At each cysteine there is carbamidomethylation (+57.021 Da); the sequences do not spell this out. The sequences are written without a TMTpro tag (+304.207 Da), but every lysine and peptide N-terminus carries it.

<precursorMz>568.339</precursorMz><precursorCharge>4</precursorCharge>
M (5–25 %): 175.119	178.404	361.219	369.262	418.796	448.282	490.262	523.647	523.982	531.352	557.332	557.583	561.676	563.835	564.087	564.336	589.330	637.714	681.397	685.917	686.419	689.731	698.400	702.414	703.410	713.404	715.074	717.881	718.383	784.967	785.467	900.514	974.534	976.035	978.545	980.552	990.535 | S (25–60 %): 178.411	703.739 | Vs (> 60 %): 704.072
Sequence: unassigned

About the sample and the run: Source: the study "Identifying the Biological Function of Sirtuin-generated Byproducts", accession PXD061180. The biological material was derived from Homo sapiens. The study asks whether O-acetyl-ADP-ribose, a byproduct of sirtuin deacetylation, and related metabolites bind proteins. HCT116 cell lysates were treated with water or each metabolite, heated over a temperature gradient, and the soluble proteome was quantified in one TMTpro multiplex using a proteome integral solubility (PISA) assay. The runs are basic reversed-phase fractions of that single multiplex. Experimental condition: strain: HCT116; material: cell lysate; extract: soluble fraction after 48-58 °C heat gradient; multiplexed treatments: water control, O-acetyl-ADP-ribose, ADP-ribose, nicotinamide, NAD, AMP (1 mM each). The proteins had been digested by trypsin. These are HCD spectra acquired on Orbitrap Fusion Lumos.